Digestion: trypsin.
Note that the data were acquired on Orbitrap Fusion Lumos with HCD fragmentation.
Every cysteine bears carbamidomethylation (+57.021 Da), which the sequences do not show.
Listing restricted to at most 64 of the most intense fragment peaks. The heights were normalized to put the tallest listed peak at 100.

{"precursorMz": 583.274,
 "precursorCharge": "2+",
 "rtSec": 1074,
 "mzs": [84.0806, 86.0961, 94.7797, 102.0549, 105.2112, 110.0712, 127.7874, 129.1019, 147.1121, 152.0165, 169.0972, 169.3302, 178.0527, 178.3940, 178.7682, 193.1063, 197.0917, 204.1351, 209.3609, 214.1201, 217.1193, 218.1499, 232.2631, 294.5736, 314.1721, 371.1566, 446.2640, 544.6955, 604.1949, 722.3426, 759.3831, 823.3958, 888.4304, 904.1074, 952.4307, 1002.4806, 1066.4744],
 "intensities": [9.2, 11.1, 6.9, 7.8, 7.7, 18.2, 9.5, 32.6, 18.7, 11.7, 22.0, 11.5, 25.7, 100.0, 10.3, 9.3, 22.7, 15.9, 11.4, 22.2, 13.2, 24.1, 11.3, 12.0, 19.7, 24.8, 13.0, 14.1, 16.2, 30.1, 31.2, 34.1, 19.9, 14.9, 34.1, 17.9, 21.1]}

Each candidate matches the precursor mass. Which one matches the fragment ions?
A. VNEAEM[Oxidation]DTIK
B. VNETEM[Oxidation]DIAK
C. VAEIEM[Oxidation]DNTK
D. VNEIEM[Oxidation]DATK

Final answer: B, VNETEM[Oxidation]DIAK.

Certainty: secure, 99%
Matched peaks: 823.3958 = y7, 952.4307 = y8, 129.1019 = y1-H2O, 722.3426 = y6, 218.1499 = y2, 197.0917 = b2-NH3, 214.1201 = b2, 1066.4744 = y9, 888.4304 = y8-CH4SO, 147.1121 = y1, 1002.4806 = y9-CH4SO, 446.2640 = y4, 86.0961 = L/I immonium, 84.0806 = K-NH3 immonium, 102.0549 = E immonium